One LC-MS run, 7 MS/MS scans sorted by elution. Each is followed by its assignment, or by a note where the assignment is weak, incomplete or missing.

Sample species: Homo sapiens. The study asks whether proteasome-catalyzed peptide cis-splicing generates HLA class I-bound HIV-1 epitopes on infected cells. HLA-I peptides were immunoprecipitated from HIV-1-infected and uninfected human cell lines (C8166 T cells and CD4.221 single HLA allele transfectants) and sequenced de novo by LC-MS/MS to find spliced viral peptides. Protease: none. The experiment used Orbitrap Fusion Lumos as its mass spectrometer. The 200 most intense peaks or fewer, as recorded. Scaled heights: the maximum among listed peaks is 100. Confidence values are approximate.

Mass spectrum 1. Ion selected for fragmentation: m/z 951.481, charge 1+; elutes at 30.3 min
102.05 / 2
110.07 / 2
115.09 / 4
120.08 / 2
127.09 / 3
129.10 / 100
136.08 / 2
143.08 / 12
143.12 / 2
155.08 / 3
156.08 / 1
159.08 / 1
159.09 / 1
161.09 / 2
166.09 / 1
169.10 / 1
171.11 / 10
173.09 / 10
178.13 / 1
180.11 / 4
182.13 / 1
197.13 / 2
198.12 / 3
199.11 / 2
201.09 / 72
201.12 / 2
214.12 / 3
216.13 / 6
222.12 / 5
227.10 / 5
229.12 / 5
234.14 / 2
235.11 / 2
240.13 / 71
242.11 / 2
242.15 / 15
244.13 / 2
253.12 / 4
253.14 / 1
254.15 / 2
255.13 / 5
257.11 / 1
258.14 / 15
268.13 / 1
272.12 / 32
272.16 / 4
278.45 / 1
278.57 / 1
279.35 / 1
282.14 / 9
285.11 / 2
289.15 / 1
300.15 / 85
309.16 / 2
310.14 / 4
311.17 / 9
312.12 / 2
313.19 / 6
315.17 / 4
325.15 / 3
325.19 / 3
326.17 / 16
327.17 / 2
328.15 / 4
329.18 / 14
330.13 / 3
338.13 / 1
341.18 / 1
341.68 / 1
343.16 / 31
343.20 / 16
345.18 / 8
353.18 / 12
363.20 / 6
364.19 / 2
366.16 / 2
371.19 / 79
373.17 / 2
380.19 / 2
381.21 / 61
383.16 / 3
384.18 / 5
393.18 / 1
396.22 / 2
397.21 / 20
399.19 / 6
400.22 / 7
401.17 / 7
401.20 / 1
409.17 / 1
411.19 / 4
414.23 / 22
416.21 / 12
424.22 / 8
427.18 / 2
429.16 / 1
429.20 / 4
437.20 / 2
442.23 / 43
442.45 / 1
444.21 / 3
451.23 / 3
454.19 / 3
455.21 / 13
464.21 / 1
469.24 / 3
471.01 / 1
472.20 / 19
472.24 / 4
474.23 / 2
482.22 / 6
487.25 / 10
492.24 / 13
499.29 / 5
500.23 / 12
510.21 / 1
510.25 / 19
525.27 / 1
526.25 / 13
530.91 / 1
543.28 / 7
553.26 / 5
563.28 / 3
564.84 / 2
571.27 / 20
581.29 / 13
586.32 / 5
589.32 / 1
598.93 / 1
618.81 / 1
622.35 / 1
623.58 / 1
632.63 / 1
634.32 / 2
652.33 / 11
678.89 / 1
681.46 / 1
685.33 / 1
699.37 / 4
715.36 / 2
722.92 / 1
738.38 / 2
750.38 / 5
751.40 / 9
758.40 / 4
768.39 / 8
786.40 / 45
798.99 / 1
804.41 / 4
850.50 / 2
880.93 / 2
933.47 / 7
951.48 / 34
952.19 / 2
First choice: AEVAAEKSF
ID confidence: secure
Theoretical neutral mass: 950.4709 Da
Bond coverage: 7 of 8
Protein match: Pre-mRNA-splicing factor RBM22 (RBM22, Q9NW64)
Position in protein: 280-288
Ions assigned:
mz,ion
102.05,imm. E
115.09,AA-CO internal
120.08,imm. F
143.08,AA internal
143.12,VA-CO internal
166.09,y1
171.11,VA internal
173.09,a2
198.12,KS-H2O internal
201.09,b2
201.12,EV-CO internal
216.13,KS internal
229.12,EV internal
235.11,y2-H2O
240.13,EK-H2O internal
242.15,VAA internal
253.12,y2
258.14,EK internal
272.12,AAE internal
272.16,a3
300.15,b3
311.17,AEK-H2O internal
327.17,EKS-H2O internal
329.18,AEK internal
343.20,a4
345.18,EKS internal
353.18,b4-H2O
363.20,y3-H2O
371.19,b4
381.21,y3
400.22,AAEK internal
414.23,a5
416.21,AEKS internal
424.22,b5-H2O
442.23,b5
492.24,y4-H2O
510.25,y4
543.28,a6
553.26,b6-H2O
563.28,y5-H2O
571.27,b6
581.29,y5
634.32,y6-H2O
652.33,y6
699.37,b7
751.40,y7
758.40,a8
768.39,b8-H2O
786.40,b8
933.47,p-H2O
951.48,p

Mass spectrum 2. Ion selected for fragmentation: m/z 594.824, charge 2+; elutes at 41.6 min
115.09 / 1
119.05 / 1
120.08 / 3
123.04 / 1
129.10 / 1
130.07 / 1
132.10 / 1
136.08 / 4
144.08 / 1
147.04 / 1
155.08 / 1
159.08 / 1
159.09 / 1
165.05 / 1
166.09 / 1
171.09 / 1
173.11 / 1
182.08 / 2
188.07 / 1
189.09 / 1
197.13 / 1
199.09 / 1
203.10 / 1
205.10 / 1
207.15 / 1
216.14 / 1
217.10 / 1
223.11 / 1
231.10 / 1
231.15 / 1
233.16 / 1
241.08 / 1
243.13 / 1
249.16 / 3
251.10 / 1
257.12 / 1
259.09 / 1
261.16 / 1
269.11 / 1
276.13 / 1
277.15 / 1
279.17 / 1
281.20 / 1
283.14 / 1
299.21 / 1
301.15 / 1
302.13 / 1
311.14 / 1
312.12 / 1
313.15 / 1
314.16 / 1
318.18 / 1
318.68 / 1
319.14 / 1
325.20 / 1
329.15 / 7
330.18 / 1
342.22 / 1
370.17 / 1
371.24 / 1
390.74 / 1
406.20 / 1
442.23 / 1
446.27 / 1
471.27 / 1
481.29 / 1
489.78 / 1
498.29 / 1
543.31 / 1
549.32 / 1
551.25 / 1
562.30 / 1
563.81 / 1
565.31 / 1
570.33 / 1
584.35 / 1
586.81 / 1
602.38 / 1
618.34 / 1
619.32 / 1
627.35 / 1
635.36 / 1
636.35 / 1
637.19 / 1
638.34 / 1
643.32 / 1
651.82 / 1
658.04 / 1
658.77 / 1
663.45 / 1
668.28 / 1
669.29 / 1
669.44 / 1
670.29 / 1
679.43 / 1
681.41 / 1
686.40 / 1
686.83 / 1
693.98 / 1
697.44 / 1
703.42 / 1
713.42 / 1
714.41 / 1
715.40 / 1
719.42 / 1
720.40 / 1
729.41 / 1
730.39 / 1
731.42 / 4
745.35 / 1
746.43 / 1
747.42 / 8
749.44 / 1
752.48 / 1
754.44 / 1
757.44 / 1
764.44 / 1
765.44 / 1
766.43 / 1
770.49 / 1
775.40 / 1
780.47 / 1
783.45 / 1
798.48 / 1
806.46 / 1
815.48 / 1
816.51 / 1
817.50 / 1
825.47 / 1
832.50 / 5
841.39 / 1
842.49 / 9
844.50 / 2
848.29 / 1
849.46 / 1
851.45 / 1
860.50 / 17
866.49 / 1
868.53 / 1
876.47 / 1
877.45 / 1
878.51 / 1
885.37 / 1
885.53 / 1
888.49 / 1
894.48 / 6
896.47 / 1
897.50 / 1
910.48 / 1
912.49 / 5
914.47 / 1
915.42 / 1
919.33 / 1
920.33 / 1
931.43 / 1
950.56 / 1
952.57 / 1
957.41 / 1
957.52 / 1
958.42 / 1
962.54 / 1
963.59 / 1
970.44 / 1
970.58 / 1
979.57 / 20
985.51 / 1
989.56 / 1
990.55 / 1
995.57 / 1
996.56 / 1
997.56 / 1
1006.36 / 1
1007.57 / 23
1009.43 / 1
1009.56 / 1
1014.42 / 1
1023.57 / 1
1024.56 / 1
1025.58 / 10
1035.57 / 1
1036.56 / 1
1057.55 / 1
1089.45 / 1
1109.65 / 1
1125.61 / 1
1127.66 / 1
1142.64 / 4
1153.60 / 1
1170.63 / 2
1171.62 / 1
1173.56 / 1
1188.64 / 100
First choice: YLERGKLFY
ID confidence: secure
Theoretical neutral mass: 1187.6339 Da
Bond coverage: 8 of 8
Protein match: PAS domain-containing serine/threonine-protein kinase (PASK, Q96RG2)
Position in protein: 1152-1160
Ions assigned:
mz,ion
120.08,imm. F
136.08,imm. Y
182.08,y1
233.16,LF-CO internal
243.13,LE internal
249.16,a2
261.16,LF internal
277.15,b2
299.21,GKL internal
311.14,y2-H2O
329.15,y2
342.22,RGK internal
406.20,b3
442.23,y3
446.27,GKLF internal
471.27,ERGK internal
562.30,b4
570.33,y4
619.32,b5
627.35,y5
719.42,a6
729.41,b6-H2O
730.39,b6-NH3
747.42,b6
783.45,y6
832.50,a7
842.49,b7-H2O
860.50,b7
894.48,y7-H2O
912.49,y7
979.57,a8
989.56,b8-H2O
1007.57,b8
1025.58,y8
1188.64,p

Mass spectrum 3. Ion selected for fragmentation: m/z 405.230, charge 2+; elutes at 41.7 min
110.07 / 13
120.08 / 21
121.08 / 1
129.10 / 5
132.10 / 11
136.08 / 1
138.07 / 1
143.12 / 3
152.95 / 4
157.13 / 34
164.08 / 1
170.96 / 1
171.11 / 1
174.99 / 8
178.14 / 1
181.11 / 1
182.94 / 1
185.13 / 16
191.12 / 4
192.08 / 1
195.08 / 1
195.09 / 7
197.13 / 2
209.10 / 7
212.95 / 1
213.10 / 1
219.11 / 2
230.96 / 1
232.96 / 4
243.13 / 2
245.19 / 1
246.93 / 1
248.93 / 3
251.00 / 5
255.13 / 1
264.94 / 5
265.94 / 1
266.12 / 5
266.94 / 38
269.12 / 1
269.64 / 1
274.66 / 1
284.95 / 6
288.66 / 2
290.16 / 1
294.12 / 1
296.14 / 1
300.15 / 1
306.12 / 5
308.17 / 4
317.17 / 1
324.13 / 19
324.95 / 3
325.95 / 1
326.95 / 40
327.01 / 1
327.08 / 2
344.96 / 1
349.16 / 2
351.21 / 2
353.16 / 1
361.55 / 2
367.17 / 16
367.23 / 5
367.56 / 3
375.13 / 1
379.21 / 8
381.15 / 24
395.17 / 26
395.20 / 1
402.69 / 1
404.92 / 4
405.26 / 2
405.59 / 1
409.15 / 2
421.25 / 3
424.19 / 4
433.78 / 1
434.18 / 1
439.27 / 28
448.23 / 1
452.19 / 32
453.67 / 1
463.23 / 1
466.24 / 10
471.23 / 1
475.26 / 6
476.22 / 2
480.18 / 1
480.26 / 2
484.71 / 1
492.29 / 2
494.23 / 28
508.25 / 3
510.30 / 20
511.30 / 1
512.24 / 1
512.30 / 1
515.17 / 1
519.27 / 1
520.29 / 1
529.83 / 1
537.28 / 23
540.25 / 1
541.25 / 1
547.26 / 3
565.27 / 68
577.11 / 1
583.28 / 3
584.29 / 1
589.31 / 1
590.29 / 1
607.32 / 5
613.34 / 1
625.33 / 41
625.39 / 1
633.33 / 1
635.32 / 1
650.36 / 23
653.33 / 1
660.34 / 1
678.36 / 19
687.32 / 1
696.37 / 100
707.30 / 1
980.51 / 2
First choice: IADAHGLL
ID confidence: secure
Theoretical neutral mass: 808.4443 Da
Bond coverage: 7 of 7
Protein match: Amyloid-beta A4 precursor protein-binding family A member 3 (APBA3, O96018)
Position in protein: 96-103
Ions assigned:
mz,ion
110.07,imm. H
132.10,y1
143.12,GL-CO internal
157.13,a2
171.11,GL internal
181.11,AH-CO internal
185.13,b2
195.09,HG internal
209.10,AH internal
245.19,y2
266.12,AHG internal
300.15,b3
308.17,HGL internal
324.13,DAH internal
379.21,AHGL internal
381.15,DAHG internal
395.17,ADAH internal
421.25,y4-H2O
439.27,y4
480.26,a5
508.25,b5
510.30,y5
511.30,y5 13C
537.28,a6
547.26,b6-H2O
565.27,b6
607.32,y6-H2O
625.33,y6
650.36,a7
660.34,b7-H2O
678.36,b7
696.37,y7

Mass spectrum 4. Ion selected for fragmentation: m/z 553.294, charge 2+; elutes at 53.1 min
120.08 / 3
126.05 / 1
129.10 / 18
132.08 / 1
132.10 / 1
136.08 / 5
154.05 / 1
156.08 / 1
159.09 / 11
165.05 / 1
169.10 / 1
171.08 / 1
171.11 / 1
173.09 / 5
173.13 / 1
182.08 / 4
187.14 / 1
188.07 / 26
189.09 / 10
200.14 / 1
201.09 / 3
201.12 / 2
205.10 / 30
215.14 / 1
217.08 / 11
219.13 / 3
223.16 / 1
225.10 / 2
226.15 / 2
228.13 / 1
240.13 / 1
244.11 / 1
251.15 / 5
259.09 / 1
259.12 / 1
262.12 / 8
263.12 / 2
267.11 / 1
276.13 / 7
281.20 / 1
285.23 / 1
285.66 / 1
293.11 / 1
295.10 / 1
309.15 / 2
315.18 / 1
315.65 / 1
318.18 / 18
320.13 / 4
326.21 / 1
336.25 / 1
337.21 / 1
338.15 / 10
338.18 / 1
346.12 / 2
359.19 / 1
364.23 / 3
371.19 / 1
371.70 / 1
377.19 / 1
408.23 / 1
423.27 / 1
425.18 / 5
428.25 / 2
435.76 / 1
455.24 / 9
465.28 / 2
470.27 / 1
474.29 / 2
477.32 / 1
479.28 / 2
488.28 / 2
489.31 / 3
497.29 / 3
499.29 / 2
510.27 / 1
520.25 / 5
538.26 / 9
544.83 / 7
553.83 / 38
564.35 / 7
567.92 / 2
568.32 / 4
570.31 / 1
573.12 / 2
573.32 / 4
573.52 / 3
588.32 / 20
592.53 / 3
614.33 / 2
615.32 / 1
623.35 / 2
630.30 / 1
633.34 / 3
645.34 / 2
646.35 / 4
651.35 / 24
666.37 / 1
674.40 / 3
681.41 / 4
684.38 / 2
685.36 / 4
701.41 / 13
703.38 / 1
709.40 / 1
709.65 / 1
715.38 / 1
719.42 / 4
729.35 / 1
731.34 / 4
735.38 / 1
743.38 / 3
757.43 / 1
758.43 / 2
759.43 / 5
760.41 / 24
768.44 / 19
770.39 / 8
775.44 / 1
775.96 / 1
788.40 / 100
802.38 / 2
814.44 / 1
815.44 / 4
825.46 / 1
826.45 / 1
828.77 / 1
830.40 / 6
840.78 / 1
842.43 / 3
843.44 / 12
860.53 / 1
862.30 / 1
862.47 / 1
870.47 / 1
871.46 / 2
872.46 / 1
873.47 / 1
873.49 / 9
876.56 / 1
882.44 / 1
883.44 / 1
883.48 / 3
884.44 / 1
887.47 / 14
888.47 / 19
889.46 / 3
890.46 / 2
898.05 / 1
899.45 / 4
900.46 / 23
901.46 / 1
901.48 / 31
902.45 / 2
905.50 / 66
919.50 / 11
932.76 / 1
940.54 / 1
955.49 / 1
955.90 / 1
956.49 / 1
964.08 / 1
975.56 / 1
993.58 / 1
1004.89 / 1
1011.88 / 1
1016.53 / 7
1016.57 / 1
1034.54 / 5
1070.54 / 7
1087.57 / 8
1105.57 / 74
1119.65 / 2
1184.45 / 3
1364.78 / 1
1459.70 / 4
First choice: EAHLSLHIW
ID confidence: favoured
Ions assigned:
mz,ion
159.09,imm. W
173.09,a2
173.13,LS-CO internal
201.09,b2
201.12,LS internal
205.10,y1
223.16,HL-CO internal
251.15,HL internal
318.18,y2
320.13,b3-H2O
338.15,b3
338.18,HLS internal
364.23,LHI internal
455.24,y3
510.27,a5
520.25,b5-H2O
538.26,b5
568.32,y4
623.35,a6
633.34,b6-H2O
651.35,b6
760.41,a7
768.44,y6
770.39,b7-H2O
788.40,b7
873.49,a8
883.48,b8-H2O
901.48,b8
905.50,y7
1105.57,p
Likely co-fragmented peptide: SEELRNLGW/2 at m/z 552.28, with b2 217.08, y2 262.12, b3 346.12, y5 645.34, b6 729.35, y6 758.43, b7 842.43, y7 887.47, b8 899.45

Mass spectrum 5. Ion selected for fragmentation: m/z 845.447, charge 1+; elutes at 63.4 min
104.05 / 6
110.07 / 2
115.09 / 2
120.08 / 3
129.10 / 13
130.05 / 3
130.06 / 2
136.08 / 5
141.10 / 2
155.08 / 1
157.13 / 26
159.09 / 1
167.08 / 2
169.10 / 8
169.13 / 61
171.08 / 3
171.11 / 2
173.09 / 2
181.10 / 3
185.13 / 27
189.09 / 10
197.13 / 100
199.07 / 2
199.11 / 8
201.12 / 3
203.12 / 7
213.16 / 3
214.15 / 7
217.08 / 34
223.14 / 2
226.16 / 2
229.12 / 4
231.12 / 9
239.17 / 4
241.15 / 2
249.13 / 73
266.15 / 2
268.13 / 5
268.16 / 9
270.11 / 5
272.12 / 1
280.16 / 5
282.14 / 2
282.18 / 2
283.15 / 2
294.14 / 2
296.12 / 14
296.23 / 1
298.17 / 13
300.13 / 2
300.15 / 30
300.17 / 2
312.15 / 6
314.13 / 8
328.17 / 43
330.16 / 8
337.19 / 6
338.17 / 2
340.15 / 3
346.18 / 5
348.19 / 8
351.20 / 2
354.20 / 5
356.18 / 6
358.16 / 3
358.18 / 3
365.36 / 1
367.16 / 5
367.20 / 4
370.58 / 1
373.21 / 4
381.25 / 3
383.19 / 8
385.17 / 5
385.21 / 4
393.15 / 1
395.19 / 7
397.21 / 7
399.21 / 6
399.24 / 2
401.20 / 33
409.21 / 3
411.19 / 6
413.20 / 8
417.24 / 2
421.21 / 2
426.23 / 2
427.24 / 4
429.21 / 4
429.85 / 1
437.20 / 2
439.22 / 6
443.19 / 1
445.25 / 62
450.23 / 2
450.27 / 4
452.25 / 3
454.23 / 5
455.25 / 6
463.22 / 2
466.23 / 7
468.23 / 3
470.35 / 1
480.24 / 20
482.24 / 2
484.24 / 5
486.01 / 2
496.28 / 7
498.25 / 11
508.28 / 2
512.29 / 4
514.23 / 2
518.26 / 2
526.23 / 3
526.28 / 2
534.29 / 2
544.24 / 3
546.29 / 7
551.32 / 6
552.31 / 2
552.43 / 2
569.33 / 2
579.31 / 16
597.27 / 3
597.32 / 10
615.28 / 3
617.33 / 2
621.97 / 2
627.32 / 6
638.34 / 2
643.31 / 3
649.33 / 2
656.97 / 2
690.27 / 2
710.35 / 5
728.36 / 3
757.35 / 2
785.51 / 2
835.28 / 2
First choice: ALDTPVMV
ID confidence: secure
Theoretical neutral mass: 844.4364 Da
Bond coverage: 6 of 7
Protein match: DDB1- and CUL4-associated factor 13 (DCAF13, Q9NV06)
Position in protein: 270-277
Ions assigned:
mz,ion
104.05,imm. M
157.13,a2
185.13,b2
231.12,y2-H2O
249.13,y2
280.16,TPV-H2O internal
296.12,DTP-H2O internal
298.17,TPV internal
300.15,b3
312.15,LDT-H2O internal
314.13,DTP internal
328.17,PVM internal
330.16,LDT internal
348.19,y3
373.21,a4
383.19,b4-H2O
401.20,b4
413.20,DTPV internal
427.24,y4-H2O
429.21,TPVM internal
445.25,y4
480.24,b5-H2O
498.25,b5
546.29,y5
569.33,a6
579.31,b6-H2O
597.32,b6
643.31,y6-H2O
710.35,b7-H2O
728.36,b7

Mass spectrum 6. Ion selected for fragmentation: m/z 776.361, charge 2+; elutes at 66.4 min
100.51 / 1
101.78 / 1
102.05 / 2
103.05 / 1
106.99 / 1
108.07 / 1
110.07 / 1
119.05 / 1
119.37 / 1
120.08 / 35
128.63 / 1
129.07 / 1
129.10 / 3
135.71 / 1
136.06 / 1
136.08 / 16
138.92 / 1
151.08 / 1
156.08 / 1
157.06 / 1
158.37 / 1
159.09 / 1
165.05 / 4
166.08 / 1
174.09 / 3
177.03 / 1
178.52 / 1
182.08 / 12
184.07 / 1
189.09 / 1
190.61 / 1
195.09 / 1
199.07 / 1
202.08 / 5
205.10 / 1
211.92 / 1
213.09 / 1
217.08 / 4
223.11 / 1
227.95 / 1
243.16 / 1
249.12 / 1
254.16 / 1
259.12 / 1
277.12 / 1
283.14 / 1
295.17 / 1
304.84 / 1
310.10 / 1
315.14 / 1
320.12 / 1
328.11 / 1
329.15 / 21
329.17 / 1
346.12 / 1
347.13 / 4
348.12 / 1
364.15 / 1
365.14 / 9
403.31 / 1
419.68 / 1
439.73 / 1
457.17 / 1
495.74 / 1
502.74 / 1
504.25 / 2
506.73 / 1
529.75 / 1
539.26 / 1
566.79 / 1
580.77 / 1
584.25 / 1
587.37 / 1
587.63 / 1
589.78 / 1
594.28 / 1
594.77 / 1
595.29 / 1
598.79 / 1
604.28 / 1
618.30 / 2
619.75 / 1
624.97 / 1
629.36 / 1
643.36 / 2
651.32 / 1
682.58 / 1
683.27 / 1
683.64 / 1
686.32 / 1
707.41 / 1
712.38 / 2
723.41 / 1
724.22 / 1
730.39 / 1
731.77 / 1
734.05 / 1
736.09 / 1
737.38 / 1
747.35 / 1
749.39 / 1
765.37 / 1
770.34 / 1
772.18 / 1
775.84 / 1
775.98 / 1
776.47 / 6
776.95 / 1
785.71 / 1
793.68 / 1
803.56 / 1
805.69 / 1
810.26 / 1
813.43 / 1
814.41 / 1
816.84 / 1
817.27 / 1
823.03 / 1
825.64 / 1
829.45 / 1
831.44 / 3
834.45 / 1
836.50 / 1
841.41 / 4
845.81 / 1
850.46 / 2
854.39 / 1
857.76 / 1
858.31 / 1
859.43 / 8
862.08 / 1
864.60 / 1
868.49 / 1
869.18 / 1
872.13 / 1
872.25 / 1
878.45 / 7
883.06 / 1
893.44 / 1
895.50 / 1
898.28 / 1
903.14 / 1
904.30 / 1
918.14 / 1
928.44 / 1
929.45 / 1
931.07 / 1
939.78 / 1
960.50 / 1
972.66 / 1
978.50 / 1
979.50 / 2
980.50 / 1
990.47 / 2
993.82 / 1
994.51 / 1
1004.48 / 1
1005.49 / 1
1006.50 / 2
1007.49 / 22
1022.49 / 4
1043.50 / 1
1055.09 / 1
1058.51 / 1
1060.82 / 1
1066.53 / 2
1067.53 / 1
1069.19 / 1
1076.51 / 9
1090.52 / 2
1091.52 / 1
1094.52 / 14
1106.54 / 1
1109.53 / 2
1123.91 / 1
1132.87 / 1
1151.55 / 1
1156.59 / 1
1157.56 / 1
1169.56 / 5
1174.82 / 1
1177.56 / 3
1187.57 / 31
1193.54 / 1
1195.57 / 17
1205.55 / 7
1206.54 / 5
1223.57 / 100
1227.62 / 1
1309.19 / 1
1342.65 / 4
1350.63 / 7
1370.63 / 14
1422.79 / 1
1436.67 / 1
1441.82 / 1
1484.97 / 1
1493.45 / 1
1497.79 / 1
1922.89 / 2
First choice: NSYPRFLESEFY
ID confidence: secure
Theoretical neutral mass: 1550.7042 Da
Bond coverage: 10 of 11
Protein match: Regulator of G-protein signaling 2 (RGS2, P41220)
Position in protein: 184-195
Ions assigned:
mz,ion
102.05,imm. E
120.08,imm. F
136.08,imm. Y
174.09,a2
182.08,y1
184.07,b2-H2O
189.09,ES-CO internal
199.07,ES-H2O internal
202.08,b2
217.08,ES internal
249.12,EF-CO internal
254.16,PR internal
277.12,EF internal
328.11,ESE-H2O internal
329.15,y2
346.12,ESE internal
347.13,b3-H2O
348.12,b3-NH3
364.15,SEF internal
365.14,b3
439.73,b7 2+
495.74,b8-NH3 2+
504.25,b8 2+
539.26,b9-NH3 2+
618.30,b5
643.36,PRFLE internal
730.39,PRFLES internal
765.37,b6
850.46,a7
878.45,b7
979.50,a8
980.50,a8 13C
990.47,b8-NH3
1007.49,b8
1066.53,a9
1067.53,a9 13C
1076.51,b9-H2O
1090.52,y8
1091.52,y8 13C
1094.52,b9
1169.56,y9-H2O
1187.57,y9
1195.57,a10
1205.55,b10-H2O
1223.57,b10
1342.65,a11
1350.63,y10
1370.63,b11

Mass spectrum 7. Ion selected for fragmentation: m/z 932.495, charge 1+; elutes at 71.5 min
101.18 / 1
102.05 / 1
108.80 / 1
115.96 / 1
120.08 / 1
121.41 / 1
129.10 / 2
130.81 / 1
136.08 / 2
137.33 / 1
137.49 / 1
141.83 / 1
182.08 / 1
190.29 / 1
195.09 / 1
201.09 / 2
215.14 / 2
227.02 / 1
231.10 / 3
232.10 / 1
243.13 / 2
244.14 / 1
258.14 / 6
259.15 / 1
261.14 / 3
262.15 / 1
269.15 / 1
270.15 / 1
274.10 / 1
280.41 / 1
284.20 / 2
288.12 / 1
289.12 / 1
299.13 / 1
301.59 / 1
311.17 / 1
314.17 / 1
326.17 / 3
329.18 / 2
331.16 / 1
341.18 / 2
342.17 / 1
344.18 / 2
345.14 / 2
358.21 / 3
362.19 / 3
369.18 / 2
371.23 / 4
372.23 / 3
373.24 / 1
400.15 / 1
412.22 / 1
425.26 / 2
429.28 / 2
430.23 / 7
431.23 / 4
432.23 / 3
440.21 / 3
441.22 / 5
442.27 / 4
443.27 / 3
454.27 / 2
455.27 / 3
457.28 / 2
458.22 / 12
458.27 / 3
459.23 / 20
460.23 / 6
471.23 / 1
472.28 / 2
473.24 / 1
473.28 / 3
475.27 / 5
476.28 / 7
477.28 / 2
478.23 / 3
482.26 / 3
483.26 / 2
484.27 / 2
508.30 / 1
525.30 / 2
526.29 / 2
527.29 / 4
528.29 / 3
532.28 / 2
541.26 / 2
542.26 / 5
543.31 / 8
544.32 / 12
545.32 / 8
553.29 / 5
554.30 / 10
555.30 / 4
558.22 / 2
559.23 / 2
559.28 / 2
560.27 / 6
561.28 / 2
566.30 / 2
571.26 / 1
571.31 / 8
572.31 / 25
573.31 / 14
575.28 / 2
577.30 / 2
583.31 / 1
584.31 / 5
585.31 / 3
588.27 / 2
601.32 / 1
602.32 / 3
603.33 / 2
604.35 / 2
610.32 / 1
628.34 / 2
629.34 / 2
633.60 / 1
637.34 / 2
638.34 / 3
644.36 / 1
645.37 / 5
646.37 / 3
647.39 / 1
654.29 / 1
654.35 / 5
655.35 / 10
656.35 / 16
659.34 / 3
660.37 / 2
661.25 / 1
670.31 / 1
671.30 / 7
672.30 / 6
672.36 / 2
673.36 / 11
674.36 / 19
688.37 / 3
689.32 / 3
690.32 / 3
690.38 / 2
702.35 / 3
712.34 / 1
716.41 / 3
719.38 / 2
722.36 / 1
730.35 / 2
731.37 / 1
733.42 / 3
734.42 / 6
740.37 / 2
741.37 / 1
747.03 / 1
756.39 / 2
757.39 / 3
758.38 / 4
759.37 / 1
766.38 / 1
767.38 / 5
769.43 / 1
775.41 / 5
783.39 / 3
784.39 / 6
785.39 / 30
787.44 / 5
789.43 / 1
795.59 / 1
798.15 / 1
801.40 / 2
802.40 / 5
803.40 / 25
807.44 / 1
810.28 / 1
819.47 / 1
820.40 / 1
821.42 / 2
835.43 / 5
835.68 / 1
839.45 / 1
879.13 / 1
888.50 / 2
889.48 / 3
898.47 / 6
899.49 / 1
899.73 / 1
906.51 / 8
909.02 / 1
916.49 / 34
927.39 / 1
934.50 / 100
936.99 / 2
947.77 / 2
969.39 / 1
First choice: KEAELTEI
ID confidence: probable
Theoretical neutral mass: 931.4862 Da
Bond coverage: 6 of 7
Protein match: 1-phosphatidylinositol 4,5-bisphosphate phosphodiesterase beta-3 (PLCB3, Q01970)
Position in protein: 1117-1124
Ions assigned:
mz,ion
102.05,imm. E
243.13,y2-H2O
244.14,y2-H2O 13C
258.14,b2
259.15,b2 13C
261.14,y2
262.15,y2 13C
329.18,b3
344.18,y3-H2O
362.19,y3
430.23,a4
440.21,b4-H2O
458.22,b4
475.27,y4
543.31,a5
553.29,b5-H2O
571.31,b5
644.36,a6
654.35,b6-H2O
672.36,b6
783.39,b7-H2O
801.40,b7